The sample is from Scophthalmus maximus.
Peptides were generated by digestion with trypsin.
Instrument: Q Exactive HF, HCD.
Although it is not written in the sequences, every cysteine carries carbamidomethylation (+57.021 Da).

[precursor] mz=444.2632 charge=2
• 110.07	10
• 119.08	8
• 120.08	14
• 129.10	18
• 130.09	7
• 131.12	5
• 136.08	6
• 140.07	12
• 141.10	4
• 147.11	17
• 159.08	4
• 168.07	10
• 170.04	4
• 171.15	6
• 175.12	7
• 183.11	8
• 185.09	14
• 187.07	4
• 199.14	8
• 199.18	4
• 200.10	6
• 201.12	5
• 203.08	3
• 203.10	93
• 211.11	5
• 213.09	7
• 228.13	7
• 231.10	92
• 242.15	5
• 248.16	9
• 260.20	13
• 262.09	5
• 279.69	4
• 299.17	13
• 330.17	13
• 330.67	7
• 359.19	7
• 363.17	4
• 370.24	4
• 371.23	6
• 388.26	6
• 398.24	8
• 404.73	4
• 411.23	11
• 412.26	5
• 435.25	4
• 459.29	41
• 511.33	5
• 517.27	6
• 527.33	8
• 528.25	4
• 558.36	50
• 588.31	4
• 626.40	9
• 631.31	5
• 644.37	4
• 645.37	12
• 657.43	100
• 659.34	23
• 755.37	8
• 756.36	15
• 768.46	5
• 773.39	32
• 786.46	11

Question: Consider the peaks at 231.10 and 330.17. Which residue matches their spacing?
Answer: The gap equals 99.07 and corresponds to valine (V), which has a residue mass of 99.07.

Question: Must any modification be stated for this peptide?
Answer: The answer is no.

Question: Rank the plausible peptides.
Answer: TEVVAQLK (near certain, 99%)

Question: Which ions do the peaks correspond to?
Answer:
ion	m/z
y6	657.43
a2	203.10
b2	231.10
y5	558.36
y4	459.29
y1-H2O	129.10
y1	147.11
internal-VAQ	299.17
y2	260.20
b3	330.17
y7	786.46
b4-H2O	411.23
internal-VV	199.14
internal-VVAQ	398.24
b2-H2O	213.09
y1-NH3	130.09
y3	388.26
internal-VV-CO	171.15
internal-AQ	200.10
y3-NH3	371.23
y7-H2O	768.46
internal-VAQL	412.26
internal-QL	242.15
y5²⁺	279.69
y3-H2O	370.24
prec-H2O²⁺	435.25

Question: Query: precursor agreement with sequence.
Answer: Calculated m/z 444.2635 implies an error of -0.6 ppm.

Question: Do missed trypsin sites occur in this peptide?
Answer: No missed sites.

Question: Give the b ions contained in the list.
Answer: b2 and b3.

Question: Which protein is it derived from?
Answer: Eukaryotic translation initiation factor 3 subunit E (eif3ea, A0A8D3C1J6), residues 76 to 83; number of other genes with the same peptide: 1.